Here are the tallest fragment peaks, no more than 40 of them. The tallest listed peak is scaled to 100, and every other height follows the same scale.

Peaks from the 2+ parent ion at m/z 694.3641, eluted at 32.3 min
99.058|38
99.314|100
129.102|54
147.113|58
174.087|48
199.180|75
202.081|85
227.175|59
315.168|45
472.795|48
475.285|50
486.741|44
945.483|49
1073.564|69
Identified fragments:
202.081,b2
1073.564,y9
147.113,y1
129.102,y1-H2O
475.285,y4
945.483,y8
174.087,a2
315.168,b3
Call: NSLQQNIDSQLK (confidence 0.90)
Mods: none
Formula: C57H98N18O22
Mass error: +2.4 ppm
Explained intensity: 56%
Backbone bonds with an ion: 5 of 11
Source protein: Aspartate aminotransferase, mitochondrial (AAT1, Q01802)
Neutral mass: 1386.714 Da
Residues whose order the peaks leave open: N1-S2, Q5-D8, S9-L11

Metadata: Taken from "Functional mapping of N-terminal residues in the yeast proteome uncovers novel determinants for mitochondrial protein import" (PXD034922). The sample was obtained from Saccharomyces cerevisiae. The sample: strain: BY4741; material: cells; genotype: ARD1-protein A tagged; treatment: bait Ard1p (NatA); extract: IgG affinity purification of translating ribosomes (sel-TRAP). The proteins were cleaved with trypsin. Spectra from Q Exactive, fragmentation method HCD.